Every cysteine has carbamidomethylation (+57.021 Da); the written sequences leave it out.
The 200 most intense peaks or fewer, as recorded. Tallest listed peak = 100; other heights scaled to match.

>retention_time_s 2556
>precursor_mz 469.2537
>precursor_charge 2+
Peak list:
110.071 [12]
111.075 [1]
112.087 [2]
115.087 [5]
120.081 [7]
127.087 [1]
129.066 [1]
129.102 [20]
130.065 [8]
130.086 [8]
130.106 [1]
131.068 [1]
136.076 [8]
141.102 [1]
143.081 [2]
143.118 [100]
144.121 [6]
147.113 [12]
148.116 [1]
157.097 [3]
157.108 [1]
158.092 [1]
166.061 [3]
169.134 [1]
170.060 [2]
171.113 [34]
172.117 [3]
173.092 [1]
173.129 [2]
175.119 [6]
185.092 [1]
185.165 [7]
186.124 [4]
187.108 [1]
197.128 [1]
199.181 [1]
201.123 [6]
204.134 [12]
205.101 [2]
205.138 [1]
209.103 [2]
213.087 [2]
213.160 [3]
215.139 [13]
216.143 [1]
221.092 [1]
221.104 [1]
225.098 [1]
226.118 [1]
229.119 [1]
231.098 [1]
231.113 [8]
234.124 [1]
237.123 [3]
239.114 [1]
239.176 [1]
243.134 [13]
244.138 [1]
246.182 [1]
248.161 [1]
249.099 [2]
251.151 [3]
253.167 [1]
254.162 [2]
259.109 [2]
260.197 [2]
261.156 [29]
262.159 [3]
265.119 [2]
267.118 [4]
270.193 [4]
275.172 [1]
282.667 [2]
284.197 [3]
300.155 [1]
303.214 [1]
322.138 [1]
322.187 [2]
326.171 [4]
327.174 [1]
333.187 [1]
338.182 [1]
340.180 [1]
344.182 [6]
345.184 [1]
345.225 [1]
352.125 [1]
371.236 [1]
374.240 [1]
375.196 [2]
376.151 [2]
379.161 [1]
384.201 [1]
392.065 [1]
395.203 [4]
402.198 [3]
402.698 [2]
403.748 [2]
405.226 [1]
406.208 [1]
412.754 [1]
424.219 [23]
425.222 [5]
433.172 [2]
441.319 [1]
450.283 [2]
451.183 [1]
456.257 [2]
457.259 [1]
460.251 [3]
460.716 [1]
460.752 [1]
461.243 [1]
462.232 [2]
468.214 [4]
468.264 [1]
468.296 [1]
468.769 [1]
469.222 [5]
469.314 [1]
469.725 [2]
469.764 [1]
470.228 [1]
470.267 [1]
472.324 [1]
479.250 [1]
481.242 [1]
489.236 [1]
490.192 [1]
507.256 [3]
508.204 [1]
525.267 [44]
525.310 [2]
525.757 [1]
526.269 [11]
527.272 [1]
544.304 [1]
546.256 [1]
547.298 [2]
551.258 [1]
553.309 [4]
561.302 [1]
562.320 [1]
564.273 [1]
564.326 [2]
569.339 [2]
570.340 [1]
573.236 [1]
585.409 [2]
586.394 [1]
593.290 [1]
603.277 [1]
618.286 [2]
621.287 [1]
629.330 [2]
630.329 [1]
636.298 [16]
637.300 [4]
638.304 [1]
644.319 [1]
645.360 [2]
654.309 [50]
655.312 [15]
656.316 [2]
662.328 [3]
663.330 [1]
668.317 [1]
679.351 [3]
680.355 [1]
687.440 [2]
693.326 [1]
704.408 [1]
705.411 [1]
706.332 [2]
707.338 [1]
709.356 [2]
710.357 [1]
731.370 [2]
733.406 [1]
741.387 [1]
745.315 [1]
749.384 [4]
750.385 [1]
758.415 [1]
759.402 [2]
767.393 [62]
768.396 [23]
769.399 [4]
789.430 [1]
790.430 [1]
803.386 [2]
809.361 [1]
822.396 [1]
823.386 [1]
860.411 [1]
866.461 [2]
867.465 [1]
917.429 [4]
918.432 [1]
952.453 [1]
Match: AVIETYGGK (prob. 0.99)
Mods: none; Elemental formula: C42H68N10O14; Intensity explained: 70%; Bond coverage: 8 of 8; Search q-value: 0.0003; Protein: tryptophan synthase (GQ588_08295, A0A857DH23); Protein positions: 175-183
Fragment annotation: 129.102 = y1-H2O, 130.086 = y1-NH3, 130.106 = y1-H2O iso1, 136.076 = Y immonium, 143.118 = a2, 144.121 = a2 iso1, 147.113 = y1, 148.116 = y1 iso1, 171.113 = b2, 172.117 = b2 iso1, 185.165 = VI-CO internal, 186.124 = y2-H2O, 187.108 = y2-NH3, 204.134 = y2, 205.138 = y2 iso1, 213.087 = ET-H2O internal, 213.160 = VI internal, 215.139 = IE-CO internal, 216.143 = IE-CO internal iso1, 221.092 = YG internal, 231.098 = ET internal, 237.123 = TY-CO internal, 243.134 = IE internal, 244.138 = IE internal iso1, 261.156 = y3, 262.159 = y3 iso1, 265.119 = TY internal, 284.197 = b3, 322.138 = TYG internal, 326.171 = IET-H2O internal, 327.174 = IET-H2O internal iso1, 344.182 = IET internal, 345.184 = IET internal iso1, 375.196 = y7-H2O^2, 379.161 = TYGG internal, 384.201 = y7^2, 406.208 = y4-H2O, 424.219 = y4, 425.222 = y4 iso1, 451.183 = ETYG internal, 460.251 = parent-H2O^2, 460.752 = parent-H2O^2 iso1, 507.256 = y5-H2O, 525.267 = y5, 526.269 = y5 iso1, 527.272 = y5 iso2, 636.298 = y6-H2O, 637.300 = y6-H2O iso1, 638.304 = y6-H2O iso2, 654.309 = y6, 655.312 = y6 iso1, 656.316 = y6 iso2, 749.384 = y7-H2O, 750.385 = y7-H2O iso1, 767.393 = y7, 768.396 = y7 iso1, 769.399 = y7 iso2, 866.461 = y8, 867.465 = y8 iso1

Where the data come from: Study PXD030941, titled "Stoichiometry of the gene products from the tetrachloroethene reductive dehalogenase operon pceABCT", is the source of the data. Sample species: Dehalobacter restrictus. Cleavage enzyme: trypsin. Note that the data were acquired on Orbitrap Exploris 480 with HCD fragmentation.